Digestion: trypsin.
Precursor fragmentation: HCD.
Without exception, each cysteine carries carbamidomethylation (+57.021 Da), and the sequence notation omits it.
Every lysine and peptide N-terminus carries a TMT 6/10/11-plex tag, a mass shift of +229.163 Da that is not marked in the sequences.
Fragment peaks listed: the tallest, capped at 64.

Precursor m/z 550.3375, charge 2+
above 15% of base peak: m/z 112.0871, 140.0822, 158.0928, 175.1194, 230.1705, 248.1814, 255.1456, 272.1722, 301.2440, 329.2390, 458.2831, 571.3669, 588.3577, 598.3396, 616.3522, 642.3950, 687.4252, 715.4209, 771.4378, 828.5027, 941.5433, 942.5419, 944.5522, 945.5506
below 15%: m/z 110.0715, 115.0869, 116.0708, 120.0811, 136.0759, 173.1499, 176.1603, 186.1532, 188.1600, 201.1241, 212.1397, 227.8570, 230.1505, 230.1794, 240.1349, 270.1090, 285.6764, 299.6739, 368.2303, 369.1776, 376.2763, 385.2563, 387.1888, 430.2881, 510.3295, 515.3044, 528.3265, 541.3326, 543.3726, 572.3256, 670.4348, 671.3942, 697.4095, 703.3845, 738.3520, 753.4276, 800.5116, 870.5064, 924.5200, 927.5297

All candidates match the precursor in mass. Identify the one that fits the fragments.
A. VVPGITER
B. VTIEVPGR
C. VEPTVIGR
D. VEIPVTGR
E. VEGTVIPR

Answer: E, VEGTVIPR. Series b and y, matched ions: 3 for A, 5 for B, 5 for C, 6 for D and 11 for E.

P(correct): 0.99
Peaks accounted for: 175.1194 is y1 | 272.1722 is y2 | 385.2563 is y3 | 642.3950 is y6 | 771.4378 is y7 | 329.2390 is b1 | 458.2831 is b2 | 515.3044 is b3 | 616.3522 is b4 | 715.4209 is b5 | 828.5027 is b6 | 158.0928 is y1-NH3 | 255.1456 is y2-NH3 | 368.2303 is y3-NH3 | 753.4276 is y7-H2O | 598.3396 is b4-H2O | 697.4095 is b5-H2O | 301.2440 is a1 | 430.2881 is a2 | 588.3577 is a4 | 687.4252 is a5 | 800.5116 is a6 | 541.3326 is precursor-H2O^2 | 201.1241 is internal TV | 387.1888 is internal EGTV | 112.0871 is Imm-R-NH3 | 230.1705 is cleaved tag